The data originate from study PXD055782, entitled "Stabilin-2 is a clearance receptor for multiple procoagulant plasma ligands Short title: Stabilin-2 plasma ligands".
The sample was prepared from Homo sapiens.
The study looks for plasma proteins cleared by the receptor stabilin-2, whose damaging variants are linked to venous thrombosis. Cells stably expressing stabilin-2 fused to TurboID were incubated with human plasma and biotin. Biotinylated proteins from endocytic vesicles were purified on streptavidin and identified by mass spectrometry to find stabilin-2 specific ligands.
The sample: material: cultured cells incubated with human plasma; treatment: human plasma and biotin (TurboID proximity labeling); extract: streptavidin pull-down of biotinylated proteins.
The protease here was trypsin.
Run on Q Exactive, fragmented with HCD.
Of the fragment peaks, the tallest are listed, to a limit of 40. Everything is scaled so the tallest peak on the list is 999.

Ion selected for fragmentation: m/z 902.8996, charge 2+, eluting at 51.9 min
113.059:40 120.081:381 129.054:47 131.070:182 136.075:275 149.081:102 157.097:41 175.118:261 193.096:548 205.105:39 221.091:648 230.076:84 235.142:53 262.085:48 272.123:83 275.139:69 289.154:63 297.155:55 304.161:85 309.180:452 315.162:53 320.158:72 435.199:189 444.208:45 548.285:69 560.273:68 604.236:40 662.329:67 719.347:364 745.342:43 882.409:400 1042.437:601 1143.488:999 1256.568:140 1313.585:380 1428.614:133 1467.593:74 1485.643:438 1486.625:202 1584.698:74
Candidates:
* GYVGDGLTC[+57.0215]YGNIMER (99%)
Formula: C76H117N21O26S2; Mass error: -4.1 ppm; Bond coverage: 13 of 15; From protein: Stabilin-2 (STAB2, Q8WWQ8); Protein positions: 353-368; Organism: Homo sapiens; Neutral mass: 1803.785 Da
Ions assigned:
175.118  y1
304.161  y2
435.199  y3
548.285  y4
662.329  y5
719.347  y6
882.409  y7
1042.437  y8
1256.568  y10
1313.585  y11
1428.614  y12
1485.643  y13
1584.698  y14
221.091  b2
320.158  b3
1143.488  b11
745.342  b8-H2O
193.096  a2
157.097  internal-VG
230.076  internal-GDG
262.085  internal-TC[+57.0215]
272.123  internal-VGD
136.075  imm(Y)